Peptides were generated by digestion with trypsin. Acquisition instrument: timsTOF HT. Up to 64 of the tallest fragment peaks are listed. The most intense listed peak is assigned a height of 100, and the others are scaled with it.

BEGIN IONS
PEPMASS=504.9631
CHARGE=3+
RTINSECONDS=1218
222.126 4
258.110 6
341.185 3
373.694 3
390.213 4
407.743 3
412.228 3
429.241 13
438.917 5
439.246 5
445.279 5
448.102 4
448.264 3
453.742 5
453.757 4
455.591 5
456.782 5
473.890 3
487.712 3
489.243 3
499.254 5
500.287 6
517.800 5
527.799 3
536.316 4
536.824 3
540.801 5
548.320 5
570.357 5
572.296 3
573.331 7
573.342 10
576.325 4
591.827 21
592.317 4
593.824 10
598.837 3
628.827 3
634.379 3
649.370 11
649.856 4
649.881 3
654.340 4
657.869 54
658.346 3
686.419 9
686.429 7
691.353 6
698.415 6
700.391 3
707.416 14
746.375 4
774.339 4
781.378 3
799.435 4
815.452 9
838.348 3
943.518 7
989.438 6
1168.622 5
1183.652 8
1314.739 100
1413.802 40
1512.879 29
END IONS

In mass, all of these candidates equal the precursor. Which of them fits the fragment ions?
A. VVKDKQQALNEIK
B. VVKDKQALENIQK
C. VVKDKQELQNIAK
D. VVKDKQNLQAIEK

Candidate C: VVKDKQELQNIAK. For the b and y ions, the match counts are 10 for A, 10 for B, 14 for C and 10 for D.

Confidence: high
Fragment matches: 445.28: y4, 573.33: y5, 686.42: y6, 815.45: y7, 943.52: y8, 536.32: y9^2, 593.82: y10^2, 1314.74: y11, 657.87: y11^2, 438.92: y11^3, 1413.80: y12, 707.42: y12^2, 570.36: b5, 698.42: b6, 591.83: b10^2, 527.80: y9-17^2, 1168.62: y10-18, 649.37: y11-17^2, 1512.88: p, 258.11: QE internal